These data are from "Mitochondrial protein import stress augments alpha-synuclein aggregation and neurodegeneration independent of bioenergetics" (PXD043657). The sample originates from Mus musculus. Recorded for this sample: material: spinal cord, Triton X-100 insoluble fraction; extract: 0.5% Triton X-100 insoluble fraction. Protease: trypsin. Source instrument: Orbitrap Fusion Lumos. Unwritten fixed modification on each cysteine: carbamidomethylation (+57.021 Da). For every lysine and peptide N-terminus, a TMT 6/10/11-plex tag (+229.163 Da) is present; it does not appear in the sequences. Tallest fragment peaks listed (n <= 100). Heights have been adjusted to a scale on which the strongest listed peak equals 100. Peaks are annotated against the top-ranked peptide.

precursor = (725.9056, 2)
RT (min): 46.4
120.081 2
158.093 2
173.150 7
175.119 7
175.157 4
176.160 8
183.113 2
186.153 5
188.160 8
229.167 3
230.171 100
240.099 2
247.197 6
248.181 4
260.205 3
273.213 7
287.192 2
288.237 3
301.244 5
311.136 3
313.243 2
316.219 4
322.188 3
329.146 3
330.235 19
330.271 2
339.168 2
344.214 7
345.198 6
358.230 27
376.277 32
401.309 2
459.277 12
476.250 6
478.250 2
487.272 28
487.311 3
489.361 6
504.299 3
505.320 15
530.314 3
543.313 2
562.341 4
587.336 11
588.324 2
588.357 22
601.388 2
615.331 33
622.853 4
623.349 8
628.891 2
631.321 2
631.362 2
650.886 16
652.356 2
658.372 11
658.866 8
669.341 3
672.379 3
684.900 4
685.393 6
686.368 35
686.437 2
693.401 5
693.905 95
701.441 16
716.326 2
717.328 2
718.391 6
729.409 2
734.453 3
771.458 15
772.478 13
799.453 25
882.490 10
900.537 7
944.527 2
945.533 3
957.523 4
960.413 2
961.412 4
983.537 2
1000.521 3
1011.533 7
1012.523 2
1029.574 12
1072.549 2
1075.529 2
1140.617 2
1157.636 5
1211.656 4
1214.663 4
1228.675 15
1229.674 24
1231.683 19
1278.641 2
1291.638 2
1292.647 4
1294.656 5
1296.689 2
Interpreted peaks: 376.28 y1 +K, 505.32 y2 +E, 652.36 y3 +M(ox), 358.23 b1 +Q, 487.27 b2 +E, 615.33 b3 +Q, 686.37 b4 +A, 799.45 b5 +L, 1075.53 b7 +M(ox)E, 487.31 y2-H2O, 588.36 y3-CH4SO, 701.44 y4-CH4SO, 772.48 y5-CH4SO, 900.54 y6-CH4SO, 1029.57 y7-CH4SO, 669.34 b4-NH3, 882.49 b6-CH4SO, 1011.53 b7-CH4SO, 330.24 a1, 459.28 a2, 587.34 a3, 658.37 a4, 771.46 a5, 693.91 parent-CH4SO++, 311.14 int. EQA-H2O, 329.15 int. EQA, 230.17 cleaved tag
Rank 1: QEQALM(ox)EK
Confidence: near certain, 99%
Not ruled out: n/a
Theoretical neutral mass: 1449.7903 Da
Mass error: +4.4 ppm
From protein: Formin-like protein 2 (Fmnl2, A2APV2)
Residues: 993-1000
Observed mass: 1449.797 Da
Residues whose order the peaks leave open: none